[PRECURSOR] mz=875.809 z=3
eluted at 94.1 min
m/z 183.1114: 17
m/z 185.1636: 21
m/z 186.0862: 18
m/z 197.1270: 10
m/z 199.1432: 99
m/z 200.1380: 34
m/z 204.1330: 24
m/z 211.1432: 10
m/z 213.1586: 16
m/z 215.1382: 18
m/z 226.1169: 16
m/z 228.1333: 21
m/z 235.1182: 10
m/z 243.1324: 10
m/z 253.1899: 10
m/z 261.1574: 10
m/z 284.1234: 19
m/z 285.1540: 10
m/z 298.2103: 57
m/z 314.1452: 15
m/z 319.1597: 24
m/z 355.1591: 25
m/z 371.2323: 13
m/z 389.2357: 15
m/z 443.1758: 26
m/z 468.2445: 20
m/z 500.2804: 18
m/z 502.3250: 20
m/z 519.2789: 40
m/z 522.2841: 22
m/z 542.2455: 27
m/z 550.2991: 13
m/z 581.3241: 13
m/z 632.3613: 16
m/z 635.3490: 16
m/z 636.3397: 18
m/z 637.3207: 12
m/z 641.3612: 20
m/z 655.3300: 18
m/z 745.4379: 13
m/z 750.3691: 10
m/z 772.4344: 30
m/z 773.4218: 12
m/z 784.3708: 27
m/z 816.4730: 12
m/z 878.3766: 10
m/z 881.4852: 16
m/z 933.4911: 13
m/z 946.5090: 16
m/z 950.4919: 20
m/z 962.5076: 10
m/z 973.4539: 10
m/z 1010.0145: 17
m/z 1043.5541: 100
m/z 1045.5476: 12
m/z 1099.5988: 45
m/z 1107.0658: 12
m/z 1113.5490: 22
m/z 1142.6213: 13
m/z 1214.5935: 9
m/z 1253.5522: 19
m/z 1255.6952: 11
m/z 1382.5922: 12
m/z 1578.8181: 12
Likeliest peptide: ANQM(ox)GLVDKLGQVLVPTEDVIEIK
Estimated confidence: 90%
Elemental formula: C115H197N29O38S
Calculated mass: 2624.4095 Da
Bonds covered: 9 of 23
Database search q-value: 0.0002
Precursor neutral mass: 2624.405 Da
Order not fixed by the main ion series: A1-N2, M4-K9, L10-V13, T17-V20, E22-K24
Peaks accounted for: [(186.0862, "b2"), (285.1540, "internal-GQV"), (314.1452, "b3"), (371.2323, "y3-H2O"), (389.2357, "y3"), (443.1758, "b4-H2O"), (502.3250, "y4"), (522.2841, "y9²⁺"), (542.2455, "internal-PTEDV"), (655.3300, "internal-PTEDVI"), (946.5090, "y8"), (973.4539, "b9"), (1043.5541, "y9"), (1142.6213, "y10"), (1255.6952, "y11")]
Probable co-eluting peptide: VVVLPLTSHVDSLYPGEALITVDGK, 3+, precursor 874.81. Ions: b2 199.1432, y2 204.1330, b3 298.2103, y3 319.1597, y6 632.3613, y7 745.4379, y8 816.4730, y11 1099.5988

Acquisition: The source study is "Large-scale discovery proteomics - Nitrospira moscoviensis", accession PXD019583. Sample origin: Nitrospira moscoviensis. Recorded for this sample: run type: fraction series; strain: M-1; genome: NZ_CP011801.1; material: cells; medium: NOB mineral salts medium with nitrite; setting: membrane bioreactor, steady state; extract: soluble protein fraction, high pH reversed-phase fractionated; fraction: high pH fraction 6. The peptides result from digestion with trypsin. Recorded on Q Exactive.